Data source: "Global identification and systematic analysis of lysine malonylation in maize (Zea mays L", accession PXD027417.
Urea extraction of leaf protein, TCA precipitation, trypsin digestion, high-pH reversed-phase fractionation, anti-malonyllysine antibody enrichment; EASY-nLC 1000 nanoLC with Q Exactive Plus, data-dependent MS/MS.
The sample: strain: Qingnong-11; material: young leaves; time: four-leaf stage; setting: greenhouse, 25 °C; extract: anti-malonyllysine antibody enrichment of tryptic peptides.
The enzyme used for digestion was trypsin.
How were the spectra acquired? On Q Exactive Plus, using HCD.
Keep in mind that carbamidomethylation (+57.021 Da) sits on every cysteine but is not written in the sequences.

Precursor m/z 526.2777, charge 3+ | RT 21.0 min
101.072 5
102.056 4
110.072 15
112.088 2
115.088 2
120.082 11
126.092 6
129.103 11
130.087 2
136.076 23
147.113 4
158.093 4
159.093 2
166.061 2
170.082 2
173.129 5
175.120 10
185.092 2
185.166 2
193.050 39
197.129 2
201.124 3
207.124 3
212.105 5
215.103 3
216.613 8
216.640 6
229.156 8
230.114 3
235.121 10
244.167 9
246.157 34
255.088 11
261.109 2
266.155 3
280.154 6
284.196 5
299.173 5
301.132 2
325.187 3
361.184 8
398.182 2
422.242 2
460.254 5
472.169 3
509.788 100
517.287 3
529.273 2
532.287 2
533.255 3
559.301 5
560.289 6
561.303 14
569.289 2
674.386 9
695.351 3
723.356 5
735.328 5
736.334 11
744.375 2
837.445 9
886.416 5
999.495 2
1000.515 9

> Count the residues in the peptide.
13 amino acid residues.

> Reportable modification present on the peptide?
None to report.

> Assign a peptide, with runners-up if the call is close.
* QTIPHYYLTVDAR | almost certain

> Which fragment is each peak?
m/z 101.072: a1
m/z 110.072: immonium H
m/z 112.088: immonium R-NH3
m/z 136.076: immonium Y
m/z 158.093: y1-NH3
m/z 175.120: y1
m/z 212.105: b2-H2O
m/z 230.114: b2
m/z 246.157: y2
m/z 280.154: b5-H2O^2
m/z 325.187: b3-H2O
m/z 361.184: y3
m/z 398.182: internal PHY
m/z 422.242: b4-H2O
m/z 460.254: y4
m/z 560.289: b5-NH3
m/z 561.303: y5
m/z 569.289: y9^2
m/z 674.386: y6
m/z 723.356: b6-NH3
m/z 837.445: y7
m/z 886.416: b7-NH3
m/z 999.495: b8-NH3
m/z 1000.515: y8

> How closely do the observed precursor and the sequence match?
Using the theoretical m/z of 526.2755, one obtains an error of +4.3 ppm.

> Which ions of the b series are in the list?
b2.

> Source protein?
Acetyltransferase component of pyruvate dehydrogenase complex (ZEAMMB73_Zm00001d016365, A0A1D6H6Z1), residues 408 to 420 (not unique: other genes encoding it, 6).

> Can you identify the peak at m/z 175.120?
The ion y1 accounts for m/z 175.120: the last residue (R), charge 1+.